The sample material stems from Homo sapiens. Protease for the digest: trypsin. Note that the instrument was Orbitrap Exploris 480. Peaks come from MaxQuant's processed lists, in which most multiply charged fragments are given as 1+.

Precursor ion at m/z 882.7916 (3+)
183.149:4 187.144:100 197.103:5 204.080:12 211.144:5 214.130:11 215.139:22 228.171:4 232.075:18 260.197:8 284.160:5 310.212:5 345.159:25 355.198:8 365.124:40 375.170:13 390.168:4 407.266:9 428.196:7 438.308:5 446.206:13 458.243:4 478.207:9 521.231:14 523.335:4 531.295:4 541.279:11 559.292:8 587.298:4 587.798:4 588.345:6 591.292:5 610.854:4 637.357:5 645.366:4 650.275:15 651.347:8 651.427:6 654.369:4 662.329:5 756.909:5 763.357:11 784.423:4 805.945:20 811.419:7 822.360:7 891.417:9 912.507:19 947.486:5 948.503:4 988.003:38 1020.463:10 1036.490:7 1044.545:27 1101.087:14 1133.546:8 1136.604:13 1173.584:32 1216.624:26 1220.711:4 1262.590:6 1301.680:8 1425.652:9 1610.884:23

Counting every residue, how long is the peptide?
22 residues in total.

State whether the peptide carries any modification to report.
Yes, namely carbamidomethylation on C3 and trioxidation on C7.

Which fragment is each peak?
int PI-CO at 183.149; a2 at 187.144; int C[+57.0215]A-CO at 204.080; int PI at 211.144; int GR at 214.130; b2 at 215.139; int VK at 228.171; int C[+57.0215]A at 232.075; y2 at 260.197; int PIV at 310.212; int IC[+57.0215]A at 345.159; int KPE at 355.198; int C[+47.9847]GR at 365.124; b3 at 375.170; int PEY at 390.168; y3 at 407.266; b4-H2O at 428.196; int PIVK at 438.308; b4 at 446.206; int IC[+57.0215]AL at 458.243; int IC[+47.9847]GR at 478.207; a5 at 531.295; b5-H2O at 541.279; b5 at 559.292; y9²⁺ at 587.298; y9²⁺+i at 587.798; y5 at 637.357; y10²⁺ at 651.347; b6-H2O at 654.369; y6 at 784.423; y13²⁺ at 805.945; y20³⁺ at 811.419; y15²⁺ at 912.507; y7 at 947.486; y16²⁺ at 988.003; b9 at 1036.490; y17²⁺ at 1044.545; y18²⁺ at 1101.087; b10 at 1133.546; y19²⁺ at 1136.604; y9 at 1173.584; y20²⁺ at 1216.624; y10 at 1301.680; y13 at 1610.884

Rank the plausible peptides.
{"TIC[+57.0215]ALIC[+47.9847]GRPIVKPEYFTEFLK": 0.90}